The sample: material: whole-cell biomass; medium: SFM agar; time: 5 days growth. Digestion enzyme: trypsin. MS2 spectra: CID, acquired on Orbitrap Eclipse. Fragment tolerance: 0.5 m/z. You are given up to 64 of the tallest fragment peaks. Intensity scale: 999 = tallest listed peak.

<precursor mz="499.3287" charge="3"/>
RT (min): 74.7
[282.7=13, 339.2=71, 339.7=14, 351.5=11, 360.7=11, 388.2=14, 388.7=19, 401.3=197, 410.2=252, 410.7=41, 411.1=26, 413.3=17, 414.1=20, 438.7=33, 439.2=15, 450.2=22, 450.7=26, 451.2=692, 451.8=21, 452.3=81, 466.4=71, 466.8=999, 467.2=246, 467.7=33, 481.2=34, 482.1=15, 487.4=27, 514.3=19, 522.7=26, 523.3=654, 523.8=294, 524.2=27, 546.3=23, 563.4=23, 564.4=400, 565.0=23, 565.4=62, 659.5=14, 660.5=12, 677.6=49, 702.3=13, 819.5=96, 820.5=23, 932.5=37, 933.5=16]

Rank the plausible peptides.
(+304.21)-QSVTVLLK(+304.21)
Estimated probability: 99%
Next best: none found

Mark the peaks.
y1 +K(+304.21) at 451.2, y2 +L at 564.4, y3 +L at 677.6, y3²⁺ at 339.2, b5 at 819.5, b5²⁺ at 410.2, b6 +L at 932.5, b6²⁺ at 466.8, b7²⁺ +L at 523.3, y2-H2O at 546.3, b5-H2O²⁺ at 401.3, b5+i at 820.5, b6+i at 933.5

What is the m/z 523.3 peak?
m/z 523.3 is assigned as b7²⁺, that is, the first 7 residues (QSVTVLL), charge 2+.

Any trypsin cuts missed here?
No missed sites.